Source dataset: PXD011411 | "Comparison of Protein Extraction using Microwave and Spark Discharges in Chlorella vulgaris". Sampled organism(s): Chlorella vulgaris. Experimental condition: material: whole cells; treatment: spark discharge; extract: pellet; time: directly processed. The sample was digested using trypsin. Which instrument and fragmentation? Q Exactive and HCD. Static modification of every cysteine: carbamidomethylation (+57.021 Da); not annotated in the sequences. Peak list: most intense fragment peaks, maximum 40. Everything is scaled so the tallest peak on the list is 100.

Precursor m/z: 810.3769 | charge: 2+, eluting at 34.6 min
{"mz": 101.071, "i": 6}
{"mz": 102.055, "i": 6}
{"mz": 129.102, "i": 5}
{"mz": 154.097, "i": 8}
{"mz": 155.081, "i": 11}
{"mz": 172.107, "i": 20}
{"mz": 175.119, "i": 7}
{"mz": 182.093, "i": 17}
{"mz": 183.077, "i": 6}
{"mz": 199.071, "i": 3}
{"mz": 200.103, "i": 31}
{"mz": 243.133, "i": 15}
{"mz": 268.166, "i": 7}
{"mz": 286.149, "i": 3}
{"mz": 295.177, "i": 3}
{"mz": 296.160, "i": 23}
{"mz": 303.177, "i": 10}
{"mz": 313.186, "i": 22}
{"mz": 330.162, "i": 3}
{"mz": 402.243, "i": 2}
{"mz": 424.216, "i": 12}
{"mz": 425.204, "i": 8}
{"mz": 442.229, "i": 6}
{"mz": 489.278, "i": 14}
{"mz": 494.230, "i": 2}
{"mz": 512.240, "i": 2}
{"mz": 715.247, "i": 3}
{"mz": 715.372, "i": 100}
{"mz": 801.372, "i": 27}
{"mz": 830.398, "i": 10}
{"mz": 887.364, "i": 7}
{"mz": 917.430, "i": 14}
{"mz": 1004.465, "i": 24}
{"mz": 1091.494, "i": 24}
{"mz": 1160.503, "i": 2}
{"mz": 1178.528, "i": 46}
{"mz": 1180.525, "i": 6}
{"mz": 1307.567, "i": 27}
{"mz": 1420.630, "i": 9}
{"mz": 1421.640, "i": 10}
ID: QALESSSSDPESVQR
Posterior probability: 99%
Mods: none
Formula: C64H106N20O29
Mass error: -2.6 ppm
Bonds covered: 12 of 14
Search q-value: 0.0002
Precursor neutral mass: 1618.739 Da
Matched peaks:
* 175.119 = y1
* 303.177 = y2
* 402.243 = y3
* 489.278 = y4
* 715.372 = y6
* 830.398 = y7
* 917.430 = y8
* 1004.465 = y9
* 1091.494 = y10
* 1178.528 = y11
* 1307.567 = y12
* 200.103 = b2
* 313.186 = b3
* 442.229 = b4
* 286.149 = y2-NH3
* 182.093 = b2-H2O
* 183.077 = b2-NH3
* 295.177 = b3-H2O
* 296.160 = b3-NH3
* 424.216 = b4-H2O
* 425.204 = b4-NH3
* 101.071 = a1
* 172.107 = a2
* 801.372 = precursor-H2O 2+
* 243.133 = int. LE
* 330.162 = int. LES
* 102.055 = immonium E